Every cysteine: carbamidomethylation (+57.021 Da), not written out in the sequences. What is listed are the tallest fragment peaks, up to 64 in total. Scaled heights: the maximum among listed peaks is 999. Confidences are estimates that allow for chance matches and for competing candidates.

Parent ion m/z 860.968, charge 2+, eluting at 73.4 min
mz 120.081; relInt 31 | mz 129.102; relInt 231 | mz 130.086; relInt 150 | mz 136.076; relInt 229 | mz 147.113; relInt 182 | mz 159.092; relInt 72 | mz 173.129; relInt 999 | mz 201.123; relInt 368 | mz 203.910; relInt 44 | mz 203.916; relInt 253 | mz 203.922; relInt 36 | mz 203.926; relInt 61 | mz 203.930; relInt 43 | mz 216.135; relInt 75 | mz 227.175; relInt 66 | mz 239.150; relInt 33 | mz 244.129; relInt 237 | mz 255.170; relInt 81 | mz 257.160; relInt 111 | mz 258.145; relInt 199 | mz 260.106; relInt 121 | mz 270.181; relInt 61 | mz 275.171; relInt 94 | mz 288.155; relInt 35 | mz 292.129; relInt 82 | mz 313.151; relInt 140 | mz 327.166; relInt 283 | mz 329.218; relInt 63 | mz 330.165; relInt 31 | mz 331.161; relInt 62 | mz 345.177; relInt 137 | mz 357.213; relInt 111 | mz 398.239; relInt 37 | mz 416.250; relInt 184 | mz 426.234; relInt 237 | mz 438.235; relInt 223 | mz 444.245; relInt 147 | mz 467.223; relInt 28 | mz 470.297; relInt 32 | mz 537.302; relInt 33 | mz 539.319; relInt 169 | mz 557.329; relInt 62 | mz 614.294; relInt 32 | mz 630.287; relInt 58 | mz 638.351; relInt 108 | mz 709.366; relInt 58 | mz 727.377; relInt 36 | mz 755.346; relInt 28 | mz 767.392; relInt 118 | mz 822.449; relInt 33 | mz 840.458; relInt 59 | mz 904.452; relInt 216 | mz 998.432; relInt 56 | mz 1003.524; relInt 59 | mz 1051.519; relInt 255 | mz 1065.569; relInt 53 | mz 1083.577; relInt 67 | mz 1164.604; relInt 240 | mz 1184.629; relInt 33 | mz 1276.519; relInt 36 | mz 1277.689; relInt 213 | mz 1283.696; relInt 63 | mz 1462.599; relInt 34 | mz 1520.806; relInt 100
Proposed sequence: SISGVILFHETVYQK
Confidence: firm
Other possibilities: none
Mods: none; Chemical formula: C80H125N19O23; Monoisotopic mass: 1719.9196 Da; Neutral mass: 1719.921 Da; Stretches of unproven order: S1-I2
Ion assignments: {"imm. F": 120.08, "y1-H2O": 129.10, "y1-NH3": 130.09, "imm. Y": 136.08, "y1": 147.11, "a2": 173.13, "b2": 201.12, "int. IL": 227.18, "int. SGV": 244.13, "y2-H2O": 257.16, "y2-NH3": 258.15, "int. GVI": 270.18, "y2": 275.17, "b3": 288.16, "int. YQ": 292.13, "b4-H2O": 327.17, "int. ETV": 330.17, "b4": 345.18, "int. ISGV": 357.21, "a5": 416.25, "b5-H2O": 426.23, "y3": 438.24, "b5": 444.25, "int. HETV": 467.22, "y4": 537.30, "b6-H2O": 539.32, "b6": 557.33, "y5": 638.35, "y6": 767.39, "y7": 904.45, "y8": 1051.52, "b10-H2O": 1065.57, "b10": 1083.58, "y9": 1164.60, "b11": 1184.63, "y10": 1277.69, "b12": 1283.70, "y13": 1520.81}

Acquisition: The digestion used trypsin. Note that the instrument was Q Exactive.